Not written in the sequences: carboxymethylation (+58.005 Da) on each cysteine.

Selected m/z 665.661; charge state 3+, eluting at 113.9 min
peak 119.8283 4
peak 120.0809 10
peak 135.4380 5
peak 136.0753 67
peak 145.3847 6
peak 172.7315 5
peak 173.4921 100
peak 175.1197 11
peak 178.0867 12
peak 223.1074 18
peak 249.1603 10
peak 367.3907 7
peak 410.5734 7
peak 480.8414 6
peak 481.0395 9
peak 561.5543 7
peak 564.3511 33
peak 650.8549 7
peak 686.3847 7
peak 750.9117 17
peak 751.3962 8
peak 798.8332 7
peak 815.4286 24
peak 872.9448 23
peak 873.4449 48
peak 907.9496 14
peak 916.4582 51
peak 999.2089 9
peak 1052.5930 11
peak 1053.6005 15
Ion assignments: 175.12 y1; 564.35 y9^2; 686.38 y11^2; 750.91 y12^2; 815.43 y13^2; 872.94 y14^2; 916.46 y15^2; 907.95 y15-NH3^2; 223.11 a2; 136.08 imm Y; 873.44 y14^2 13C
Candidate peptides:
1. YSDEEEDLRTELNLLR (fairly confident)
PTMs: none
Chemical formula: C84H135N23O33
Calculated mass: 1993.9593 Da
Share of listed intensity explained: 56%
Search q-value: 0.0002

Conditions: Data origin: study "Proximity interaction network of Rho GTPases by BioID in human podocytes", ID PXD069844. Taxon: Homo sapiens. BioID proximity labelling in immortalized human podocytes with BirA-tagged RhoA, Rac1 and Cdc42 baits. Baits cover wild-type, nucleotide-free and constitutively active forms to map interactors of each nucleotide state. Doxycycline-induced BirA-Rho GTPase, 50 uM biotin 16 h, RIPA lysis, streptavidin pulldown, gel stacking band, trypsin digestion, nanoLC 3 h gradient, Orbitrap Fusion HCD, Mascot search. Conditions of this sample: material: immortalized podocytes, streptavidin pulldown. Digestion enzyme: trypsin. Instrument used: Orbitrap Fusion.